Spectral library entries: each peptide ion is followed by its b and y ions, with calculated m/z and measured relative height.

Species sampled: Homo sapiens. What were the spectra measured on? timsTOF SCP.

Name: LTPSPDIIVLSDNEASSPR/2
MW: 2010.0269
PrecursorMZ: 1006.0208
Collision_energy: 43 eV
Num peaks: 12
359.204 55 y(3)
399.224 69 b(4)
517.273 86 y(5)
611.304 87 b(6)
646.315 50 y(6)
724.388 48 b(7)
837.472 24 b(8)
875.385 100 y(8)
962.417 61 y(9)
1049.624 19 b(10)
1075.501 63 y(10)
1174.570 21 y(11)

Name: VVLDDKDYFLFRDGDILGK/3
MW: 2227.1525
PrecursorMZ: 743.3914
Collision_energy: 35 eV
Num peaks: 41
204.134 12 y(2)
312.228 23 b(3)
317.218 39 y(3)
427.255 18 b(4)
430.302 19 y(4)
437.243 7 y(8)++
510.777 1 y(9)++
542.282 14 b(5)
545.329 2 y(5)
548.271 10 b(9)++
567.319 14 y(10)++
602.351 25 y(6)
640.854 5 y(11)++
670.377 5 b(6)
678.348 37 b(11)++
717.378 6 y(7)
722.385 32 y(12)++
756.398 9 b(12)++
779.899 22 y(13)++
785.404 15 b(7)
813.912 26 b(13)++
842.422 6 b(14)++
843.946 24 y(14)++
873.479 6 y(8)
899.936 24 b(15)++
901.460 33 y(15)++
948.467 3 b(8)
956.478 27 b(16)++
958.973 59 y(16)++
1013.020 24 b(17)++
1015.515 100 y(17)++
1020.547 9 y(9)
1041.531 14 b(18)++
1065.049 12 y(18)++
1095.536 6 b(9)
1133.631 6 y(10)
1208.620 2 b(10)
1280.700 4 y(11)
1355.688 4 b(11)
1443.763 5 y(12)
1558.790 8 y(13)

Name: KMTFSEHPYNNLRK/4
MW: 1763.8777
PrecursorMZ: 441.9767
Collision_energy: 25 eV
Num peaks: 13
303.214 34 y(2)
452.754 26 y(7)++
521.283 100 y(8)++
530.341 50 y(4)
629.320 90 y(10)++
644.384 90 y(5)
675.301 6 b(11)++
702.855 42 y(11)++
724.333 50 b(6)
753.378 84 y(12)++
807.447 27 y(6)
861.392 27 b(7)
904.500 54 y(7)

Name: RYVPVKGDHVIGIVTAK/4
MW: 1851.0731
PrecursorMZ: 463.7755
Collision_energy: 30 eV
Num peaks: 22
258.650 27 b(4)++
319.198 22 y(3)
320.172 16 b(2)
372.232 27 b(6)++
400.742 36 b(7)++
418.266 17 y(4)
419.240 100 b(3)
458.256 50 b(8)++
516.293 21 b(4)
526.785 62 b(9)++
526.809 16 y(10)++
555.319 28 y(11)++
576.320 22 b(10)++
588.372 37 y(6)
615.361 25 b(5)
619.367 32 y(12)++
661.372 14 b(12)++
701.456 9 y(7)
743.456 19 b(6)
800.478 18 b(7)
800.524 10 y(8)
915.505 20 b(8)

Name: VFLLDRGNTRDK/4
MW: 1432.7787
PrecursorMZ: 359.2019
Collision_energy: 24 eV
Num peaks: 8
345.680 77 y(6)++
423.731 60 y(7)++
473.312 35 b(4)
481.244 78 y(8)++
519.289 37 y(4)
537.786 67 y(9)++
594.328 83 y(10)++
690.353 100 y(6)

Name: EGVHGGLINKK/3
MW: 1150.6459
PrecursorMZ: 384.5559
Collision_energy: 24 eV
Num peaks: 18
251.671 53 y(4)++
275.208 38 y(2)
336.724 61 y(6)++
365.235 29 y(7)++
382.208 36 b(8)++
389.251 100 y(3)
423.199 28 b(4)
433.764 61 y(8)++
439.230 32 b(9)++
502.335 56 y(4)
503.277 42 b(10)++
511.809 37 y(10)++
537.242 29 b(6)
615.419 33 y(5)
650.326 27 b(7)
672.440 23 y(6)
729.462 4 y(7)
763.410 20 b(8)

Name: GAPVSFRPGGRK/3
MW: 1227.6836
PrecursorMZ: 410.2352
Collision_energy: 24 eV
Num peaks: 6
335.709 56 y(6)++
409.243 67 y(7)++
452.759 45 y(8)++
502.293 81 y(9)++
514.310 4 y(5)
550.820 100 y(10)++

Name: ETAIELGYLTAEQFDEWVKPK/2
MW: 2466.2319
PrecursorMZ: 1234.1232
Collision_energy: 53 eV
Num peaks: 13
244.166 29 y(2)
372.261 49 y(3)
471.329 61 y(4)
544.261 99 b(5)
657.345 61 b(6)
786.451 14 y(6)
877.430 54 b(8)
901.478 100 y(7)
990.514 40 b(9)
1048.546 98 y(8)
1091.562 10 b(10)
1176.605 26 y(9)
1291.642 47 b(12)

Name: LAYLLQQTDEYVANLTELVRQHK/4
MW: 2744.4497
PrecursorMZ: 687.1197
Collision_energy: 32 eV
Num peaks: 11
348.192 71 b(3)
461.276 79 b(4)
574.360 59 b(5)
654.873 100 y(11)++
704.407 61 y(12)++
785.939 41 y(13)++
830.477 61 b(7)
850.460 50 y(14)++
909.526 24 y(7)
958.497 8 y(16)++
1086.556 47 y(18)++

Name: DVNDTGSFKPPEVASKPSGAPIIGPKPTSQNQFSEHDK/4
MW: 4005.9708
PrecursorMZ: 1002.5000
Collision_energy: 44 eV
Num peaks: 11
444.173 31 b(4)
545.220 63 b(5)
689.274 64 b(7)
772.865 100 b(15)++
821.895 59 y(14)++
836.342 36 b(8)
1012.016 57 y(18)++
1041.510 6 b(21)++
1061.490 6 b(10)
1119.561 19 y(21)++
1168.088 37 y(22)++

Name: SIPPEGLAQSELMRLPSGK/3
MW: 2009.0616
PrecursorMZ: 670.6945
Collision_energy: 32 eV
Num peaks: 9
388.219 94 y(4)
451.268 74 y(8)++
623.335 82 y(11)++
657.404 41 y(6)
788.445 25 y(7)
856.954 56 y(16)++
901.529 67 y(8)
905.480 100 y(17)++
1117.603 41 y(10)

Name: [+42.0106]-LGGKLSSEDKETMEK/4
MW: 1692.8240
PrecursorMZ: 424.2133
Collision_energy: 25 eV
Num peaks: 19
276.155 51 y(2)
383.194 44 y(6)++
398.240 16 b(4)
407.196 47 y(3)
440.708 35 y(7)++
465.232 32 b(9)++
505.229 14 y(8)++
508.244 52 y(4)
511.324 40 b(5)
529.280 40 b(10)++
548.745 52 y(9)++
592.261 100 y(10)++
637.286 62 y(5)
648.803 54 y(11)++
709.845 52 b(13)++
765.381 16 y(6)
880.408 29 y(7)
1009.451 33 y(8)
1183.515 11 y(10)